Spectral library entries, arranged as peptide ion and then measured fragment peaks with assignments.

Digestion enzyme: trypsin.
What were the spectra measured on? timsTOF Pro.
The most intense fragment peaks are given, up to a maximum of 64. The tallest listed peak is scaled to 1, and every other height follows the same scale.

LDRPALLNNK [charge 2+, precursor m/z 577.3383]
666.391 (1.000) = b6
638.397 (0.664) = a6
751.478 (0.608) = a7
779.474 (0.514) = b7
893.517 (0.514) = b8
553.310 (0.477) = b5
1007.554 (0.347) = b9
568.823 (0.192) = prec-NH3^2
865.525 (0.190) = a8
385.219 (0.190) = b3
536.283 (0.134) = b5-NH3
525.311 (0.126) = a5
979.570 (0.115) = a9
649.374 (0.110) = b6-NH3
1025.580 (0.096)
341.142 (0.095)
523.372 (0.073)
375.199 (0.070) = y3
560.317 (0.068)
936.564 (0.062)
761.436 (0.061)
665.407 (0.060)
910.534 (0.058)
926.570 (0.058)
306.107 (0.054)
849.532 (0.054)
437.220 (0.052)
465.245 (0.049) = b4-NH3
797.506 (0.049)
282.181 (0.048) = PAL internal
893.546 (0.044)
770.464 (0.044)
455.266 (0.041)
351.195 (0.041)
504.293 (0.041) = b9^2
368.189 (0.040) = b3-NH3
992.530 (0.040)
796.506 (0.038)
908.540 (0.037) = y8-NH3
488.280 (0.036) = y4
323.130 (0.036)
625.362 (0.035)
684.352 (0.034)
367.269 (0.034)
386.210 (0.034)
511.286 (0.034)
393.261 (0.033)
481.285 (0.033)
676.392 (0.031)
410.282 (0.031)
418.207 (0.031)
1008.533 (0.031)
358.169 (0.030) = y3-NH3
769.449 (0.030) = y7
848.493 (0.030)
410.293 (0.029)
230.073 (0.029)
367.204 (0.029) = b3-H2O
438.281 (0.029) = RPAL internal
894.480 (0.029)
325.191 (0.028) = b6-NH3^2
472.257 (0.028)
569.351 (0.028)
357.239 (0.027)
Match probability: 99%